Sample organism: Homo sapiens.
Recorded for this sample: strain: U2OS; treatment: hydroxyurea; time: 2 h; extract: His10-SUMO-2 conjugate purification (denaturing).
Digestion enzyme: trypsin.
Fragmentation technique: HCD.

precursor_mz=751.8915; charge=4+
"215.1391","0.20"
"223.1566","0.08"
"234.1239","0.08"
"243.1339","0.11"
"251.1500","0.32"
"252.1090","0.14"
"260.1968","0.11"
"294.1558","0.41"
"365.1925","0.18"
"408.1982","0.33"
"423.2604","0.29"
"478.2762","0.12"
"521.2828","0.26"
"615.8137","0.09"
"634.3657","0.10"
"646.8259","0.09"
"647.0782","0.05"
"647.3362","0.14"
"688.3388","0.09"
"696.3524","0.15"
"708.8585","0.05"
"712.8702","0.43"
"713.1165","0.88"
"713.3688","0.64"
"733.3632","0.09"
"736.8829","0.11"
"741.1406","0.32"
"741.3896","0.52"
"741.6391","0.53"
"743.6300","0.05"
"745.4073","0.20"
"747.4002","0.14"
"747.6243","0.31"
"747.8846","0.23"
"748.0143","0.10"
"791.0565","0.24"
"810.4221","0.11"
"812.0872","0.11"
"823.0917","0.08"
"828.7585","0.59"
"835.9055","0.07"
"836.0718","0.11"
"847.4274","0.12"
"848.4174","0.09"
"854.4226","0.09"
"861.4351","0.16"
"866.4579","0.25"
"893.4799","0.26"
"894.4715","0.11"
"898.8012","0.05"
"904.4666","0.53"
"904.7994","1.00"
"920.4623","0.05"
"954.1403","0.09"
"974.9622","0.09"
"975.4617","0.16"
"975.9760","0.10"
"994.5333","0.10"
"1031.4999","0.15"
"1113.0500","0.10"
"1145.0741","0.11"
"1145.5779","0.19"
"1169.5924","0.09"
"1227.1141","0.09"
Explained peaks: {"y2": 260.1968, "y3": 423.2604, "y24+++": 791.0565, "y25+++": 828.7585, "y26+++": 866.4579, "y27+++": 904.4666, "y28++++": 712.8702, "b2": 294.1558, "b3": 408.1982, "b4": 521.2828, "b5": 634.3657, "b18++": 893.4799, "b25+++": 823.0917, "b26+++": 861.4351, "precursor-NH3++++": 747.6243, "internal-HNI": 365.1925, "internal-HNIL": 478.2762, "y28++++ iso1": 713.1165, "y28++++ iso2": 713.3688, "y27+++ iso1": 904.7994}
Top candidate: [Carbamyl]-LHNILGVETGGPGGRRAGESGHTVADYLK
ID confidence: very likely
Theoretical neutral mass: 3003.5275 Da
Precursor mass error: +3.1 ppm
Matched intensity: 54%
Backbone bonds with an ion: 9 of 28